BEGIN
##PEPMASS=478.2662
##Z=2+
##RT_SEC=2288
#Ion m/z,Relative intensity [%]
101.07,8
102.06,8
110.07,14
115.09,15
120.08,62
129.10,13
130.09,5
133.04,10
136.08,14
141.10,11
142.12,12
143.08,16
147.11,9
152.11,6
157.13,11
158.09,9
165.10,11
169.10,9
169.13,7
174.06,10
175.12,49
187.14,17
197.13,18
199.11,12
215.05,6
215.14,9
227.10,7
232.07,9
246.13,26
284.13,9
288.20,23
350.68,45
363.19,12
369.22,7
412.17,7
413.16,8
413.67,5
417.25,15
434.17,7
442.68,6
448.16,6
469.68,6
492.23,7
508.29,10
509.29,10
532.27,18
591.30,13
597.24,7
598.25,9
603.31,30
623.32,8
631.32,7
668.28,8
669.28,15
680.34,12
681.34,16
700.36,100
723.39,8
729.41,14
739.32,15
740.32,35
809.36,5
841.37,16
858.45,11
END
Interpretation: AAIPADELR (prob. 0.99)
Calculated mass: 954.5134 Da; Precursor error: +4.6 ppm; Observed mass: 954.518 Da; Residues the ladder does not order: none
Matched peaks:
175.12,y1+
288.20,y2+
417.25,y3+
532.27,y4+
603.31,y5+
700.36,y6+
350.68,y6++
143.08,b2+
158.09,y1-NH3+
115.09,a2+
284.13,internal PAD
102.06,imm. E

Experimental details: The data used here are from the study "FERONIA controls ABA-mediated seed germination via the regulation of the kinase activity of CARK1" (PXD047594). The sample was obtained from Arabidopsis thaliana. Sample conditions: material: immunoprecipitated protein; extract: immunoprecipitation, tryptic digest. Digestion protease: trypsin. Spectra were recorded on Q Exactive HF using HCD fragmentation.